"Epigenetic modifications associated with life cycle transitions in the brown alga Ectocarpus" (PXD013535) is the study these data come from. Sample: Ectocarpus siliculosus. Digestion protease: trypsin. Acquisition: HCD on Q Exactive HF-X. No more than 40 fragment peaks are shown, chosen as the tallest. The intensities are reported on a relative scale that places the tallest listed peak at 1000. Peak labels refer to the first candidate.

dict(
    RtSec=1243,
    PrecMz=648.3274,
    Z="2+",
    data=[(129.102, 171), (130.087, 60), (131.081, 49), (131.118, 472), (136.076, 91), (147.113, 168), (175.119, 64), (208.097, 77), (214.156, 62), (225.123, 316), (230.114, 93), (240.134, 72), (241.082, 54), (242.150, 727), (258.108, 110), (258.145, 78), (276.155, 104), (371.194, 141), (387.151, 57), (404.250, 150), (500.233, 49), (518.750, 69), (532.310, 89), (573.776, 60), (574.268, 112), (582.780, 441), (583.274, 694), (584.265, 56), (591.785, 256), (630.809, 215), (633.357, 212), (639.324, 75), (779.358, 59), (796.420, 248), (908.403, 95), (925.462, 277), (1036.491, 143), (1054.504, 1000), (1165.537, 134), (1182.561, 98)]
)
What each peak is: 129.102 = y1-H2O, 130.087 = y1-NH3, 136.076 = imm. Y, 147.113 = y1, 214.156 = a2, 225.123 = b2-NH3, 230.114 = int(TQ), 242.150 = b2, 258.108 = int(QE), 258.145 = y2-H2O, 276.155 = y2, 371.194 = b3, 387.151 = int(QEE), 404.250 = y3, 500.233 = b4, 518.750 = y8-H2O++, 532.310 = y4, 582.780 = y9-H2O++, 583.274 = y9-NH3++, 591.785 = y9++, 633.357 = y5, 639.324 = prec-H2O++, 796.420 = y6, 925.462 = y7, 1036.491 = y8-H2O, 1054.504 = y8, 1165.537 = y9-NH3, 1182.561 = y9
First choice: IQEEYTQKEK
How sure: 99%
Formula: C56H90N14O21
Calculated monoisotopic mass: 1294.6405 Da
Explained intensity: 82%
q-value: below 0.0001